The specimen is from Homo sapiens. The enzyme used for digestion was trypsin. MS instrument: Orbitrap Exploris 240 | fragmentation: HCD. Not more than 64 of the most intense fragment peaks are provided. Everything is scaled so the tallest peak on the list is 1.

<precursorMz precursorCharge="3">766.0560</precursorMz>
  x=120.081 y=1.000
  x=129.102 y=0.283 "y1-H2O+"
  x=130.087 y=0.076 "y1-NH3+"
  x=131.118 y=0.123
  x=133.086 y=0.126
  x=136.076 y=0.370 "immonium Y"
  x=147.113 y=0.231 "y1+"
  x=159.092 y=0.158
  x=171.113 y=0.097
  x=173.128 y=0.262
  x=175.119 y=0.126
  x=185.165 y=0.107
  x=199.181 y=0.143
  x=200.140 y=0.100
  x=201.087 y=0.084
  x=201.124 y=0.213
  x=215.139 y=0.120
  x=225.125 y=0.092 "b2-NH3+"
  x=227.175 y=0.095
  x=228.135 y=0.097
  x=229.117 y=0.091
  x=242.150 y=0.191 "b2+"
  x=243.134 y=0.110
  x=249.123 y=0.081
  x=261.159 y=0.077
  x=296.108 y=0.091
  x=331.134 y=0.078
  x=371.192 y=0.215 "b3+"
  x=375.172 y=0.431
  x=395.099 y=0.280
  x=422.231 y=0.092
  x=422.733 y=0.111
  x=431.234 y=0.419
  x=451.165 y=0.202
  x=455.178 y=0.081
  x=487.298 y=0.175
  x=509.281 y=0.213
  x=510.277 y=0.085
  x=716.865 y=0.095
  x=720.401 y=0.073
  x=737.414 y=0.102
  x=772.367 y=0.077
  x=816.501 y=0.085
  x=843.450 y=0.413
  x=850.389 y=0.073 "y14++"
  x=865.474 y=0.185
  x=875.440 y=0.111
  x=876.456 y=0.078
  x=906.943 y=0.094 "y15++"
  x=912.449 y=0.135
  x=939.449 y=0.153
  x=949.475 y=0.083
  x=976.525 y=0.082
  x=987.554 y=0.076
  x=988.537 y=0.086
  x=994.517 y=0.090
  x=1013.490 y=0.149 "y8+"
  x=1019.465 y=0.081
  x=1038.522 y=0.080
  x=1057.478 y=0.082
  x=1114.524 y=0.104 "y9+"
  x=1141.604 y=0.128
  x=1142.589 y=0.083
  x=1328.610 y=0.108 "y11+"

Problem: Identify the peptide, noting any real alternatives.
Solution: IQEIIEQ(deam)LDVTTSEYEKEK, 90%

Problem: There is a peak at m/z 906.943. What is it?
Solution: The ion y15++ gives the peak at m/z 906.943; it corresponds to the last 15 residues (IEQLDVTTSEYEKEK), charge 2+.

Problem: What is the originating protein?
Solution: 60 kDa heat shock protein, mitochondrial (HSPD1, P10809), residues 371 to 389.